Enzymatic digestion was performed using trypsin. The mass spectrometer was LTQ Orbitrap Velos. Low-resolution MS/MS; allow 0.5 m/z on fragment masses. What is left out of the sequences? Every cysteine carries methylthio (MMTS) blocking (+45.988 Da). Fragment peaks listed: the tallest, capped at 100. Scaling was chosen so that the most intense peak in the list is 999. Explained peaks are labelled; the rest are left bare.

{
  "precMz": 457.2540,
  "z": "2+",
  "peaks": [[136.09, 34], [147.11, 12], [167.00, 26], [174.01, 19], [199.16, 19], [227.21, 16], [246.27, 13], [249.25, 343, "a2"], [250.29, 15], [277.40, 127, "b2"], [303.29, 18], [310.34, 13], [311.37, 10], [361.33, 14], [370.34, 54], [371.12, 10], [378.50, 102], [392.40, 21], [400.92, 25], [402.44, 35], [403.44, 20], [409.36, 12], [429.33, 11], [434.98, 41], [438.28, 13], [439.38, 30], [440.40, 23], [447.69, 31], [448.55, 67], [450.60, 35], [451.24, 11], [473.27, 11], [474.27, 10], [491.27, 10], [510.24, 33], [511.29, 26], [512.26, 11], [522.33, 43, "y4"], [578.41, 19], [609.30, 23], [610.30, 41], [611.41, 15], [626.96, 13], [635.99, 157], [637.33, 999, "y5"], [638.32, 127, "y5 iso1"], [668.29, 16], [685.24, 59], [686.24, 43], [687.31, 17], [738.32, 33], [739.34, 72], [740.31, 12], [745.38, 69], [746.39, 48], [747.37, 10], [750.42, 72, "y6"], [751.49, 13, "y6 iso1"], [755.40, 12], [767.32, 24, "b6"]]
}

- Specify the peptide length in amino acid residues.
  Peptide length = 7 residues.

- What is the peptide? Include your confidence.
  YIDYLVK
Posterior probability: 98%
Close rivals: none

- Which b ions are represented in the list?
  b2 and b6.